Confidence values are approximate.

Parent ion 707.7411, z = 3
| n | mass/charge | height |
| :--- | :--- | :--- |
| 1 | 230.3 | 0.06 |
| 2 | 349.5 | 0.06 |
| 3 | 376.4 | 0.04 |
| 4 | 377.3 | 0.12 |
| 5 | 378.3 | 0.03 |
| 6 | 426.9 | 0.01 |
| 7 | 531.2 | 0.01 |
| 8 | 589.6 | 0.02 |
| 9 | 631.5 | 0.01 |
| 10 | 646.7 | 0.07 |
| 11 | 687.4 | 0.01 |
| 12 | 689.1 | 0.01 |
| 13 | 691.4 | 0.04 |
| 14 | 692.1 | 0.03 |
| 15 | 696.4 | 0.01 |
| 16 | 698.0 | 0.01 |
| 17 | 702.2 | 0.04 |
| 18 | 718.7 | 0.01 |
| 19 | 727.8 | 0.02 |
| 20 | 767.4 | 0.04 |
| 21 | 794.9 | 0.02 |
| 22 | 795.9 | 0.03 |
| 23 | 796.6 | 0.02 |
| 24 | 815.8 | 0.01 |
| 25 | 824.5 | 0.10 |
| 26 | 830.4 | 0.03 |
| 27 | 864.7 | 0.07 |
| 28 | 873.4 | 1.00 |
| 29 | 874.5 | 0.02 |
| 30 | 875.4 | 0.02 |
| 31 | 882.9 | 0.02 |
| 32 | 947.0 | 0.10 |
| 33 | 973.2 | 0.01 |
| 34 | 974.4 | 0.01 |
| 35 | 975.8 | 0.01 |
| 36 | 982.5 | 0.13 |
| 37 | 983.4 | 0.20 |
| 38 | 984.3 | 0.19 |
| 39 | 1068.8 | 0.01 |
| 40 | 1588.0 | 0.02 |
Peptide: [TMT6plex]-FPGPVVNLSEIQNVK[TMT6plex], carrying a sodium ion in place of a proton (+21.982 Da) at an undetermined site
Certainty: fairly confident, 90%
Source protein: Small muscular protein (Smpx, Q9DC77); Protein's organism: Mus musculus
Annotation: a1 (349.5) | y1 (376.4) | b1 (377.3) | b1 iso1 (378.3) | y3 (589.6) | b10(2+) (646.7) | parent-H2O(3+) (702.2) | b12(2+) (767.4) | y12(2+) (795.9) | y5 (830.4) | y14(2+) or b14(2+) (873.4)

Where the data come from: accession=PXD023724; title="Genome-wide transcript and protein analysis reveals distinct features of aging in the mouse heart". Species of origin: Mus musculus. Sample details: strain: Diversity Outbred; material: heart; mixed in run: 10 mice of ages 6, 12 and 18 months, both sexes. Protein digestion was performed with trypsin. Recorded with CID fragmentation (instrument: Orbitrap Fusion). Fragment m/z values are accurate only to about 0.5.